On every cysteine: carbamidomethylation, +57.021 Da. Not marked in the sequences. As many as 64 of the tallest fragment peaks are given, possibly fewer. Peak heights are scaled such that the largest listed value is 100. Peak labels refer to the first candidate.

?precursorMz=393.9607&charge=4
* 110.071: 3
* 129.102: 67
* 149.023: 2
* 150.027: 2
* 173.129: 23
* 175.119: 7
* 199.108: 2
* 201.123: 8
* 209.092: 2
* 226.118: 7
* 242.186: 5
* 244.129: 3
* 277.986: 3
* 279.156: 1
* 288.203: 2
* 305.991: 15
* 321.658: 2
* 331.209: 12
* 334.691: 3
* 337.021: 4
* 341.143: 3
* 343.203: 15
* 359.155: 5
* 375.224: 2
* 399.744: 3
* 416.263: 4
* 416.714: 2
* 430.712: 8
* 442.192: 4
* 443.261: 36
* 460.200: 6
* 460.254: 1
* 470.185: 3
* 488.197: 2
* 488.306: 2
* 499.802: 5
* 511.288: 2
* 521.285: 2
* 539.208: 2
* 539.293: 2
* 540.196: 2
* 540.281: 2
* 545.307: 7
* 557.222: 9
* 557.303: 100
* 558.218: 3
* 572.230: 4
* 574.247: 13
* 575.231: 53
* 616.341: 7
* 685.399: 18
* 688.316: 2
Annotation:
173.129	internal-IS-CO
175.119	y1
201.123	internal-IS
226.118	b2-H2O
242.186	internal-IK
244.129	b2
279.156	y5++
331.209	y3
334.691	y6-NH3++
341.143	b3-H2O
343.203	y6++
359.155	b3
399.744	y7++
442.192	b4-H2O
443.261	y8++
460.200	b4
460.254	y4
499.802	y9++
539.293	y5-H2O
540.281	y5-NH3
557.222	b5-H2O
557.303	y5
575.231	b5
685.399	y6
688.316	b6
Assignment: N[Deamidated]KDTDISIKPEGVR, 0.99
PTMs: deamidation on N1
Calculated mass: 1571.8155 Da
Mass error: -1.1 ppm
Bond coverage: 11 of 13
From protein: Reticulon-1 (RTN1, Q16799)
Species: Homo sapiens
Precursor neutral mass: 1571.814 Da

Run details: The biological material was derived from Homo sapiens. The protease used was trypsin. Precursor fragmentation: HCD.